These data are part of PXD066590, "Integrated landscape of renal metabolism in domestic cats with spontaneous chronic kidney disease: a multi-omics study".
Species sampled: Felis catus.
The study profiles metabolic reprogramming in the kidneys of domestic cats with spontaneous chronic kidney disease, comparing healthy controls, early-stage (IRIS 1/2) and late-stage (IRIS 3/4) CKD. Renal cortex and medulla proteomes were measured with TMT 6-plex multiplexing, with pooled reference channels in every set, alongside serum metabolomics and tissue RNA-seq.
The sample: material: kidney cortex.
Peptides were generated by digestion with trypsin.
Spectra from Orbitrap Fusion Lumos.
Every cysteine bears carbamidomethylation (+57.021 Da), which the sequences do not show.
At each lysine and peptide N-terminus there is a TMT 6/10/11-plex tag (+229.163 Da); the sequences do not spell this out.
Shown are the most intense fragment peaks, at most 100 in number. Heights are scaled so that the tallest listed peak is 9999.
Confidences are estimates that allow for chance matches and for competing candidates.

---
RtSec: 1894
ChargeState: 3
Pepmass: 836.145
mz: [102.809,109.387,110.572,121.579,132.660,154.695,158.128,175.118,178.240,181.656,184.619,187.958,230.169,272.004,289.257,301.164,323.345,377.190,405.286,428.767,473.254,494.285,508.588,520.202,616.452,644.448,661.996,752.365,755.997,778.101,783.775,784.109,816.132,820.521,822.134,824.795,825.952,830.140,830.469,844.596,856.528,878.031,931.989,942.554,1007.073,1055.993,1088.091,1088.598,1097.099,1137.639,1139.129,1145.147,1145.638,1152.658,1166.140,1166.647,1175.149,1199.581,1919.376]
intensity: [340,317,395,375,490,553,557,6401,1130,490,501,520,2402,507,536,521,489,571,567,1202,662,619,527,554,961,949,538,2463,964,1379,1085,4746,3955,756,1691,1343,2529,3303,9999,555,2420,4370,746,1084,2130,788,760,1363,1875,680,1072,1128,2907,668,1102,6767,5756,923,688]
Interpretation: GKPDVVVKEDEEYRR (secure)
Mods: only the fixed ones; Elemental formula: C102[13C]12H187N26[15N]3O33; Order taken from the database: G1-K2, P3-D4, V5-K8
What each peak is: {"175.118": "y1", "230.169": "whole tag", "428.767": "b4(2+)", "494.285": "y3", "616.452": "a2", "644.448": "b2", "752.365": "y5", "755.997": "b8(2+)", "820.521": "b9(2+)", "825.952": "y11(2+)", "830.140": "parent-18(3+)", "830.469": "parent-17(3+)", "856.528": "b4", "878.031": "b10(2+)", "931.989": "y13(2+)", "942.554": "b11(2+)", "1007.073": "b12(2+)", "1088.598": "b13(2+)", "1166.647": "b14(2+)"}